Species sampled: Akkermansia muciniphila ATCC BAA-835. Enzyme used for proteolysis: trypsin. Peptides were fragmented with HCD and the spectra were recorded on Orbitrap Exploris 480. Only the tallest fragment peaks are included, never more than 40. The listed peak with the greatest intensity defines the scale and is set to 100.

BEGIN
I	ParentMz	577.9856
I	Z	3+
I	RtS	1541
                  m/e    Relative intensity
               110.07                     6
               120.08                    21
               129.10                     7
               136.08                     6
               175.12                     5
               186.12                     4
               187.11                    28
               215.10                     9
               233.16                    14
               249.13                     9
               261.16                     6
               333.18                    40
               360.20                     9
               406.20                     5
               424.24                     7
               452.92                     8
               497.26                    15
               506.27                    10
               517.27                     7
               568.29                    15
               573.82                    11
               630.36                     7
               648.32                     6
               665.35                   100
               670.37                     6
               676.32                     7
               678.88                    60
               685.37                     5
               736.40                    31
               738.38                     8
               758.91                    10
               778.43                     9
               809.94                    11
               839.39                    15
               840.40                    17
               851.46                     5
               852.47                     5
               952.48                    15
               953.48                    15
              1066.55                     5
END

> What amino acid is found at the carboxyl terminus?
Arginine (R).

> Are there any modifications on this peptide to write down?
Modifications to report: none.

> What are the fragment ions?
ion	m/z
F immonium	120.08
y1	175.12
a2	233.16
b2	261.16
y7 2+	424.24
y12 3+	452.92
y9 2+	517.27
y10 2+	573.82
y11 2+	630.36
y12-NH3 2+	670.37
y12 2+	678.88
y13 2+	736.40
y14 2+	809.94

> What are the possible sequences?
LFDPLIADAKTSERR, 99%
Probable second peptide in the scan: DVFGKEYLLPAHQGR (3+, m/z 577.31): b2 215.10, y3 360.20, y4 497.26, y5 568.29, y6 665.35, y7 778.43, b7 839.39, b8 952.48